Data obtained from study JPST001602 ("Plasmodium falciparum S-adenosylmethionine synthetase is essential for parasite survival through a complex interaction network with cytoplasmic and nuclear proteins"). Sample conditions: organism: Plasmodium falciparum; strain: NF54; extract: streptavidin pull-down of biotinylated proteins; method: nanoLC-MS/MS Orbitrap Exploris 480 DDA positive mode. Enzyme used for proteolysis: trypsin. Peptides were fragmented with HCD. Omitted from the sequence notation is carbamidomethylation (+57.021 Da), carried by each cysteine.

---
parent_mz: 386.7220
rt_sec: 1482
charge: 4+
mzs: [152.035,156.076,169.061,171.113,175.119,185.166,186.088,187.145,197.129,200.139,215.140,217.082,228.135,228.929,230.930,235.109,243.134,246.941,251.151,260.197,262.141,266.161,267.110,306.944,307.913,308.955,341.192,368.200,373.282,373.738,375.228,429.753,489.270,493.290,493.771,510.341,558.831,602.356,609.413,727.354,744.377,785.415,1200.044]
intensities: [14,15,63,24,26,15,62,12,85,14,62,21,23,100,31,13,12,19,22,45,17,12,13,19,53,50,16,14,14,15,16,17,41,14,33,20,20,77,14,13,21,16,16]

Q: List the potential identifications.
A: GQIEIQEHVHLIK
Confidence in the match: 0.99

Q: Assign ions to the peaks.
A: b2-NH3 (169.06) | b2 (186.09) | y3 2+ (187.15) | y2 (260.20) | y3 (373.28) | y6 2+ (373.74) | y8-NH3 2+ (493.77) | y4 (510.34) | y9 2+ (558.83) | y5 (609.41)

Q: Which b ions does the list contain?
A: b2.

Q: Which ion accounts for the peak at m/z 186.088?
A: The ion b2 gives the peak at m/z 186.088; it corresponds to the first 2 residues (GQ), charge 1+.

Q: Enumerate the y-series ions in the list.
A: y2, y3, y4, y5, y6 and y9.